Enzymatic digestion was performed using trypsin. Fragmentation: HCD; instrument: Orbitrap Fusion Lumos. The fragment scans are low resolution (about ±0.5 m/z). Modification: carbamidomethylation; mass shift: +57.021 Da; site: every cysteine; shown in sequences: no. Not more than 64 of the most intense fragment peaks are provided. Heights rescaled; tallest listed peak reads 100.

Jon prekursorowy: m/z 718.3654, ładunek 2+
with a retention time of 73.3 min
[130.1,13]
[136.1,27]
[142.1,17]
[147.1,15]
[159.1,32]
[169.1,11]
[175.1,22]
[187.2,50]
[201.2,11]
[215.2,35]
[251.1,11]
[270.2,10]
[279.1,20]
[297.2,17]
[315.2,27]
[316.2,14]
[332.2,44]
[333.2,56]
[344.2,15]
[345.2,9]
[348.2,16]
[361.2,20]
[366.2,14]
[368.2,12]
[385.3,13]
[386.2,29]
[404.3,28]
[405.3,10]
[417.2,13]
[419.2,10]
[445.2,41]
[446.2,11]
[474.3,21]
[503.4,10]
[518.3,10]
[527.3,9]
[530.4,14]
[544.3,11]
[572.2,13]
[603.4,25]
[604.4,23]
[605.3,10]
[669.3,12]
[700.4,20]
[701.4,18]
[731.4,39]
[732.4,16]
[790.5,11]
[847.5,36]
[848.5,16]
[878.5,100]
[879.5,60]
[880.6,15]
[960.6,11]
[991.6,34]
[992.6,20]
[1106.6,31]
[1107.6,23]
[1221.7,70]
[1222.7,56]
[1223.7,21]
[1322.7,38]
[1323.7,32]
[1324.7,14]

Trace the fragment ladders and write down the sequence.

Precursor m/z 718.3654 at 2+ works out to 1434.716 Da neutral mass.

Reading from the C-terminal end, the y series starts at water plus a proton (19.018):
y1 175.1: +156.1 = R
y2 361.2: +186.1 = W
y3 474.3: +113.1 = L/I
y4 603.4: +129.1 = E
y5 731.4: +128.0 = K/Q
y6 878.5: +147.1 = F
y7 991.6: +113.1 = L/I
y8 1106.6: +115.0 = D
y9 1221.7: +115.1 = D
y10 1322.7: +101.0 = T
Mass difference, last y ion to MH+: 113.0 = L/I

Starting from a proton (1.007), the b series reads from the N-terminus:
b2 215.2: +214.2 = maybe D + V, or L/I + T; order not shown
b4 445.2: +230.0 = maybe D + D, or E + T, or M + V; order not shown

The matching peptide is ITDDIFQELWR; 1434.714 Da is its calculated mass. Caveat: nothing in these steps tells L from I or K from Q.

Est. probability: 0.99
Annotated peaks: imm W = 159.1; y1 = 175.1; a2 = 187.2; b2 = 215.2; y2-NH3 = 344.2; y2 = 361.2; y5(2+) = 366.2; a4 = 417.2; b4 = 445.2; b4 iso1 = 446.2; y3 = 474.3; a5 = 530.4; y4 = 603.4; y5 = 731.4; y5 iso1 = 732.4; y6 = 878.5; y6 iso1 = 879.5; y7 = 991.6; y7 iso1 = 992.6; y8 = 1106.6; y8 iso1 = 1107.6; y9 = 1221.7; y9 iso1 = 1222.7; y10 = 1322.7; y10 iso1 = 1323.7